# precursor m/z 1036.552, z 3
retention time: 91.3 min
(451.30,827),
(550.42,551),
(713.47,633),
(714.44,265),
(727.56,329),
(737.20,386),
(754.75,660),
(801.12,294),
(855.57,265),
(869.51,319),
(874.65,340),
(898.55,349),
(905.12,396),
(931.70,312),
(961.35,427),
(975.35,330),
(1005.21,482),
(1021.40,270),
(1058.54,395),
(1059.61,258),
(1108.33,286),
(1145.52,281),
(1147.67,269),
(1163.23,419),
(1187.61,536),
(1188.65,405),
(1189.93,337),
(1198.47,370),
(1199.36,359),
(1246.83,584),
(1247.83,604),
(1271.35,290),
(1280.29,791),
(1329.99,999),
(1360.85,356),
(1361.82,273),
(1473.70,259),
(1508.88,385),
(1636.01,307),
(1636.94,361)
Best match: (tmtpro)-PLIVQYEVNFQNGIEC(cam)GGAYVK(tmtpro) selected as M+1 - good
PTMs: a TMTpro tag on the N-terminus, carbamidomethylation on C16 and a TMTpro tag on K22
Formula: C129[13C]14H222N30[15N]4O40S
Calculated monoisotopic mass: 3105.6454 Da
Explained intensity: 42%
Backbone bonds with an ion: 12 of 21
Fragment assignments: 451.30 -> y1 | 713.47 -> y3 | 1246.83 -> b8 | 550.42 -> y2 | 1187.61 -> y8 | 1188.65 -> y8 iso1 | 1058.54 -> y7 | 1636.94 -> b11 iso1 | 1360.85 -> b9 | 898.55 -> y6 | 727.56 -> b4 | 1636.01 -> b11 | 1361.82 -> b9 iso1 | 1147.67 -> b7 | 714.44 -> y3 iso1 | 855.57 -> b5 | 1059.61 -> y7 iso1

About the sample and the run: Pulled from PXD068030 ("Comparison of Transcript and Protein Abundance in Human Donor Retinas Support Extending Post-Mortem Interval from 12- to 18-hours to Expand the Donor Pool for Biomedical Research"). The specimen is from Homo sapiens. The sample: material: retina (macular punch inferior to fovea); mixed in multiplex: post-mortem interval 12 h and 18 h, 7 donors; fraction: high pH fraction 29% acetonitrile. Enzymatic digestion was performed using trypsin. How were the spectra acquired? On Orbitrap Eclipse, using CID. Fragment m/z values are accurate only to about 0.5.